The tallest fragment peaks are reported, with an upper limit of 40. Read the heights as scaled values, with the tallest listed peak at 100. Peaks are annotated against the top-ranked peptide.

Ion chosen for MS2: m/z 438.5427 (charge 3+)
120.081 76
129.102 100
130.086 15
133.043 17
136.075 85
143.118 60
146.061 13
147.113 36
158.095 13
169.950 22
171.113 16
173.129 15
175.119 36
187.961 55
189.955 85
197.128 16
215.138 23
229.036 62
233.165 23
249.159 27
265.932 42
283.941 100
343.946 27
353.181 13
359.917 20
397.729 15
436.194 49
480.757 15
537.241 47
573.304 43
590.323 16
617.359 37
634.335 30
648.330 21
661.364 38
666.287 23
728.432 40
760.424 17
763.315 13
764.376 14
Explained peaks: 175.119 (y1 +R), 436.194 (y3 +C[+57.0215]T), 537.241 (y4 +T), 666.287 (y5 +E), 648.330 (b6), 120.081 (Imm-F), 133.043 (Imm-C(cam))
ID: KIGSFDETC[+57.0215]TR
Certainty: fairly high, 90%
Alternative assignments: none
Formula: C54H88N16O20S; Mass error: -1.4 ppm; Share of listed intensity explained: 19%; Bond coverage: 4 of 10; Residues whose order the peaks leave open: K1-D6, C9-T10

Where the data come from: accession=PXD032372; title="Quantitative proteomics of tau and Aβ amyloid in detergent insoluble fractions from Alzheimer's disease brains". Sample origin: Homo sapiens. The digesting enzyme was trypsin. Acquired on Orbitrap Eclipse with HCD.